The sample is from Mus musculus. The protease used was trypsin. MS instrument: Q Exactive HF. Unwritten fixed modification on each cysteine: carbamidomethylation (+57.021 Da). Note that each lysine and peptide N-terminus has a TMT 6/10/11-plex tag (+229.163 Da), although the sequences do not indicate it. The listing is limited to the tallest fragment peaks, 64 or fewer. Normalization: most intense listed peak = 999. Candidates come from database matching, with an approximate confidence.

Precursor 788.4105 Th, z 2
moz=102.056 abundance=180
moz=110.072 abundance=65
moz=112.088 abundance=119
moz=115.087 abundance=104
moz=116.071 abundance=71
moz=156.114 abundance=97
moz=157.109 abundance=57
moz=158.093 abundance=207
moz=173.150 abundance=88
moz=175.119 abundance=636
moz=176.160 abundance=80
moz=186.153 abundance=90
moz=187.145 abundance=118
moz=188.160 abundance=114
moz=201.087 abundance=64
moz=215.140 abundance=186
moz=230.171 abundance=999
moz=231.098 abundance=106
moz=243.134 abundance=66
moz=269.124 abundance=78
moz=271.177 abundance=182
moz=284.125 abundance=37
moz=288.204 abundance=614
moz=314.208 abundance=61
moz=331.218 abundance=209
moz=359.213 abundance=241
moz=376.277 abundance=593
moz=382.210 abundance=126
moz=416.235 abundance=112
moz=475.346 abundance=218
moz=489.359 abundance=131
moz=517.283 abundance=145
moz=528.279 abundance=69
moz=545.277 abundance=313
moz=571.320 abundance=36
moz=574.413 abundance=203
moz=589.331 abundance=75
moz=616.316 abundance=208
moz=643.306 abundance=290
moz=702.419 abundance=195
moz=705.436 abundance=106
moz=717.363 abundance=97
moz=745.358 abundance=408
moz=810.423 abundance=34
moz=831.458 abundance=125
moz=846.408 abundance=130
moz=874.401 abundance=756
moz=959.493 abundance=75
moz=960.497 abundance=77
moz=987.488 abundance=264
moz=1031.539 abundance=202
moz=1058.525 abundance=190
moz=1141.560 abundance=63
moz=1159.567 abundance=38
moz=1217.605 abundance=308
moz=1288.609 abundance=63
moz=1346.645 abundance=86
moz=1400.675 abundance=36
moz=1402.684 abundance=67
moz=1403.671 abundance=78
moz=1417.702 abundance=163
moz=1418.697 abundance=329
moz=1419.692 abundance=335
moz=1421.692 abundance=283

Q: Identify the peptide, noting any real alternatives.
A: EGEAEELATELR
Confidence in the match: 0.99

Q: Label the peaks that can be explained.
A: y1 at 175.119, y2 at 288.204, y5 at 589.331, y6 at 702.419, y7 at 831.458, y8 at 960.497, y9 at 1031.539, y11 at 1217.605, b1 at 359.213, b2 at 416.235, b3 at 545.277, b4 at 616.316, b5 at 745.358, b6 at 874.401, b7 at 987.488, b8 at 1058.525, b9 at 1159.567, b10 at 1288.609, y1-18 at 157.109, y1-17 at 158.093, y2-17 at 271.177, y5-18 at 571.320, b9-18 at 1141.560, a1 at 331.218, a3 at 517.283, a5 at 717.363, a6 at 846.408, a7 at 959.493, internal EA at 201.087, internal EL-28 at 215.140, internal TE at 231.098, internal EL at 243.134, immonium E at 102.056, immonium R-17 at 112.088, tag ion at 230.171

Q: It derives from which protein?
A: Serine/threonine-protein kinase SBK2 (Sbk2, P0C5K1), residues 333 to 344.

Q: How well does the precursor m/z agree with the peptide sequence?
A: The m/z calculates to 788.4068, so the error is +4.7 ppm.

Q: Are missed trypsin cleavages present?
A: None were missed.